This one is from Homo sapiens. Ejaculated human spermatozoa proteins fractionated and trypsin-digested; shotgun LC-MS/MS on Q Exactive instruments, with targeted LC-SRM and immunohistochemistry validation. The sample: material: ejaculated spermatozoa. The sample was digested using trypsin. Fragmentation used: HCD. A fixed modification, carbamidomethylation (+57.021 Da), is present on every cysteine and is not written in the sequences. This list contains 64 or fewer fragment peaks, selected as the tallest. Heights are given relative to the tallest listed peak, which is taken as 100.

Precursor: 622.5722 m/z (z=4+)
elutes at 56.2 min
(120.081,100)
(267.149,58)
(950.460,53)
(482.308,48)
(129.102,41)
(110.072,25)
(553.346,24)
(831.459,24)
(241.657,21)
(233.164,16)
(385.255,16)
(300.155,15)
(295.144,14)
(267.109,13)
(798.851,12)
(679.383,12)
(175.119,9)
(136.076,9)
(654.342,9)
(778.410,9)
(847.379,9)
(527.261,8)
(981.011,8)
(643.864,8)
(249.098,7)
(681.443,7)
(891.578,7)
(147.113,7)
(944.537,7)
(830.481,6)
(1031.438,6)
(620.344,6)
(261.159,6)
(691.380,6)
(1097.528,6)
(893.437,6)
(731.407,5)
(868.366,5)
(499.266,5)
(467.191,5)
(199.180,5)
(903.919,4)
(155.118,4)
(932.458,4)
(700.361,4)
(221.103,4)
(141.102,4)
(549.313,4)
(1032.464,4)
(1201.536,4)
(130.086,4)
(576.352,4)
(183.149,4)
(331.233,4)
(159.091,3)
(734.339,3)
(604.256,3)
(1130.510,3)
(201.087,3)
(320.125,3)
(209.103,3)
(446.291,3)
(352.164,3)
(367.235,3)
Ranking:
1. FLEHPEDYVAHEEPLKAPPLR (99%)
Mods: none
Calculated mass: 2486.2594 Da
Precursor mass error: +0.1 ppm
Matched intensity: 55%
Protein: Adenylate kinase 9 (AK9, Q5TCS8)
Residues: 973-993
Peaks accounted for: imm. H (110.072), imm. F (120.081), imm. Y (136.076), y1 (175.119), internal-AH (209.103), a2 (233.164), y4++ (241.657), internal-EH-H2O (249.098), b2 (261.159), internal-EH (267.109), y3 (385.255), y8++ (446.291), internal-AHEE (467.191), y4 (482.308), a4 (499.266), b4 (527.261), y5 (553.346), internal-PEDYV (604.256), y11++ (643.864), y17+++ (654.342), y12++ (679.383), y6 (681.443), b13++ (798.851), b14++ (847.379), y8 (891.578), b15++ (903.919), y17++ (981.011), b8 (1031.438), b9 (1130.510)